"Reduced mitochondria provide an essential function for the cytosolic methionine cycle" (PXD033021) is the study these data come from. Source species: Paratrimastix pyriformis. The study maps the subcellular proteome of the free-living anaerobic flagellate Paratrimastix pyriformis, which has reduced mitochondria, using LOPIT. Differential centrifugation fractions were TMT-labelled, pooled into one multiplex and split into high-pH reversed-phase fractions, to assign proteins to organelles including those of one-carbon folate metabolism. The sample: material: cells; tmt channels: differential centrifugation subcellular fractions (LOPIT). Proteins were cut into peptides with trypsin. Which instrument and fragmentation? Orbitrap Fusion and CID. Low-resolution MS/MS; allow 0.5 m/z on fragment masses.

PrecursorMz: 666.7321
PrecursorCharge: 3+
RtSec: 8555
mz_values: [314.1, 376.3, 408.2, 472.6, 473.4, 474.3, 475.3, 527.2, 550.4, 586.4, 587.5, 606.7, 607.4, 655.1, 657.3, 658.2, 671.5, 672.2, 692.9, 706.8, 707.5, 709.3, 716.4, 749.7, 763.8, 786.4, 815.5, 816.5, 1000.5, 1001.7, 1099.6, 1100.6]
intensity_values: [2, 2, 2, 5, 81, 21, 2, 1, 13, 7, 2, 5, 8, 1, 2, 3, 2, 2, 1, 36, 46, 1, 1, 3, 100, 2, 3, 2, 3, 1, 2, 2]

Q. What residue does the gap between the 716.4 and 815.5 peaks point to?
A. Peak-to-peak difference 99.1; matches valine (V), residue mass 99.1.

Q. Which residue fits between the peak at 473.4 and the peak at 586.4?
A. They sit 113.0 apart, and that matches leucine or isoleucine (L/I) (residue mass 113.1).

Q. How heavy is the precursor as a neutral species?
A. In daltons, 1997.174, from (m/z − 1.00728) × 3.

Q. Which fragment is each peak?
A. {"y2": 473.4, "y2 isotope": 474.3, "b9 2+": 550.4, "y3": 586.4, "y3 isotope": 587.5, "b11 2+": 671.5, "b12 2+": 706.8, "b5": 716.4, "b13 2+": 763.8, "y5": 786.4, "b6": 815.5, "b6 isotope": 816.5, "b8": 1000.5, "b9": 1099.6, "b9 isotope": 1100.6}

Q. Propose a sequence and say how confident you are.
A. {"[TMT6plex]-AGWTAVGQVIEAIPK[TMT6plex]": "99%"}

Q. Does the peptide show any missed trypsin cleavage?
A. The peptide contains none.